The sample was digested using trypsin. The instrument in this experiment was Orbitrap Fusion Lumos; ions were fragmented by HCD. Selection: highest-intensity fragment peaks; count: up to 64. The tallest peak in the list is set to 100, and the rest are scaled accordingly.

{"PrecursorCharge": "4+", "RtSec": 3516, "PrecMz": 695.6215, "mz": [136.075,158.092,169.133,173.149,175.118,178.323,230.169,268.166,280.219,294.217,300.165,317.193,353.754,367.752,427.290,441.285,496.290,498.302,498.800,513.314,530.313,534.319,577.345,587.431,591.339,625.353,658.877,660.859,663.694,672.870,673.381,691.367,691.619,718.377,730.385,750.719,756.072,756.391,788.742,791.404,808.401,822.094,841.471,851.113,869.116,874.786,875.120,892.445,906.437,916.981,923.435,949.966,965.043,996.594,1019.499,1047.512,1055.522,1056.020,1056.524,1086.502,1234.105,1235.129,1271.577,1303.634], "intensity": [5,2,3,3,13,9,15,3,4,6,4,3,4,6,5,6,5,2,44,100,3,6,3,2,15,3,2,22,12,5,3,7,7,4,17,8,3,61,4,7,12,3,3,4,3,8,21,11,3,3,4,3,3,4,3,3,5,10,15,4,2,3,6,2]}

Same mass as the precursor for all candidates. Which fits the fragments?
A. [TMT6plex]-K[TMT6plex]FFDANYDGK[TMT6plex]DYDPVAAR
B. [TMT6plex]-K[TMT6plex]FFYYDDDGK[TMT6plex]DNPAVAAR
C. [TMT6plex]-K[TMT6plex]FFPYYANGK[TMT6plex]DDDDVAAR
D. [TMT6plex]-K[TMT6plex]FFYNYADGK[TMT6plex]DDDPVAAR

Option A. Matched ions (b and y): 24 for A, 9 for B, 9 for C and 11 for D.

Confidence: confident, 99%
Peak identities:
immonium Y	136.075
y1-NH3	158.092
y1	175.118
tag ion	230.169
internal-PVA	268.166
b1++	294.217
y3-NH3	300.165
y3	317.193
b2++	367.752
b3++	441.285
y5-NH3	496.290
b4++	498.800
y5	513.314
internal-DGK[TMT6plex]	530.313
b5++	534.319
b1	587.431
b6++	591.339
b10+++	625.353
y10++	660.859
b11+++	663.694
b7++	672.870
precursor-NH3++++	691.367
precursor-NH3++++ M+1	691.619
y11++	718.377
b8++	730.385
b13+++	756.391
b14+++	788.742
y7	791.404
b17+++	869.116
y14++	892.445
y8	906.437
y15++	949.966
b4	996.594